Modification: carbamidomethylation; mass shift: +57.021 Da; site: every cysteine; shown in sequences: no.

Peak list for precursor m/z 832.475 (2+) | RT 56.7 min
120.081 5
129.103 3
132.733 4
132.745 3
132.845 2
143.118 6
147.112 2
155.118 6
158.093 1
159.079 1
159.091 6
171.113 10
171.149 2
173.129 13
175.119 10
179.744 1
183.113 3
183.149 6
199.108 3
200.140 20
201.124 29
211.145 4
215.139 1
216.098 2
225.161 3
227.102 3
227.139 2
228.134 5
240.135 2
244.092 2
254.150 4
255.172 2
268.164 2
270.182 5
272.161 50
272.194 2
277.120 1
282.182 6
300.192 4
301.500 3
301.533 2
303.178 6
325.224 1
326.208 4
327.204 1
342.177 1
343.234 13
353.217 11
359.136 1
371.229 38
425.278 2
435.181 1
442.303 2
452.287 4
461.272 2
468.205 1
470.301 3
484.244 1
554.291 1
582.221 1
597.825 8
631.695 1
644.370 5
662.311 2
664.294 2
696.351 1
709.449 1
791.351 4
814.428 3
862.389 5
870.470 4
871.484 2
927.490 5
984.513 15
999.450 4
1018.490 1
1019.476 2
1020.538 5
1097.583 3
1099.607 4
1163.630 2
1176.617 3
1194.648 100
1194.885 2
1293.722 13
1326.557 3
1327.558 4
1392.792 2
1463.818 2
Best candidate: TVAVVPLGGPEGALLDR
Confidence: 99%
Modifications: none
Elemental formula: C74H126N20O23
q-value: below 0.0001
From protein: 1-phosphofructokinase (pfkB, A0ABY6I064)
Position in protein: 53-69
Species: Streptomyces peucetius
Precursor neutral mass: 1662.935 Da
Order not fixed by the main ion series: T1-V2, P6-L7, P10-E11, G12-D16
Identified fragments: 175.119 y_1; 644.370 y_6; 870.470 y_8; 927.490 y_9; 984.513 y_10; 1194.648 y_12; 597.825 y_12²⁺; 1293.722 y_13; 1392.792 y_14; 1463.818 y_15; 201.124 b_2; 272.161 b_3; 371.229 b_4; 470.301 b_5; 158.093 y_1-NH3; 484.244 y_10-NH3²⁺; 183.113 b_2-H2O; 254.150 b_3-H2O; 353.217 b_4-H2O; 452.287 b_5-H2O; 173.129 a_2; 343.234 a_4; 442.303 a_5; 143.118 int(VA-CO); 171.113 int(VA); 183.149 int(PL-CO); 199.108 int(PE-CO); 211.145 int(PL); 227.102 int(PE); 228.134 int(LGG); 268.164 int(PLG); 270.182 int(VAV)

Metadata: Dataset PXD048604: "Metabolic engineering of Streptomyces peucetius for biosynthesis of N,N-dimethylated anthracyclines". The sample derives from Streptomyces peucetius subsp. caesius. Proteins were cut into peptides with trypsin. The measurements used Q Exactive HF as the mass spectrometer and HCD for fragmentation.